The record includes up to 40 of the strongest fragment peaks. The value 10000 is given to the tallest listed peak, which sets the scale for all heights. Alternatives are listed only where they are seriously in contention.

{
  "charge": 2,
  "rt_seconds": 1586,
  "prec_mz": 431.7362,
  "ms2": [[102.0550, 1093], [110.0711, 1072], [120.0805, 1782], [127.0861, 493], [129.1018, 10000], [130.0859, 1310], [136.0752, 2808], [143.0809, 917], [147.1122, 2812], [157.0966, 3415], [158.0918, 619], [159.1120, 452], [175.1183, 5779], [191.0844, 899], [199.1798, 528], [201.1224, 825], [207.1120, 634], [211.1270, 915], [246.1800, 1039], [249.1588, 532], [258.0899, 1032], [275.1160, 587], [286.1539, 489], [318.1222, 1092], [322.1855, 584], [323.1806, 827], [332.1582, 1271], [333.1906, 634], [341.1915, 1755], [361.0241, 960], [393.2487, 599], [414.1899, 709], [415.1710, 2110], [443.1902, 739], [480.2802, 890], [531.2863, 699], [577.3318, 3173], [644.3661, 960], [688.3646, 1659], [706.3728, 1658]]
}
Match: GVEPSFVK [confident]
Modifications: none; Chemical formula: C40H63N9O12; Monoisotopic mass: 861.4596 Da; Precursor error: -2.1 ppm; Intensity explained: 51%; Bonds covered: 6 of 7; Protein: Titin-like isoform X3 (LOC116288075, A0A6P8HDK5); Position in protein: 12295-12302; Residues the ladder does not order: G1-V2
Labelled peaks:
E immonium 102.0550
F immonium 120.0805
a2 129.1018
y1-NH3 130.0859
y1 147.1122
b2 157.0966
y2 246.1800
PSF internal 332.1582
y3 393.2487
y4 480.2802
y5 577.3318
y6-H2O 688.3646
y6 706.3728

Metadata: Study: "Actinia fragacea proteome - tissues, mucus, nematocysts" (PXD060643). Source species: Actinia fragacea. The protein sample was treated with trypsin for digestion. Fragmentation by HCD; spectra measured on Q Exactive HF.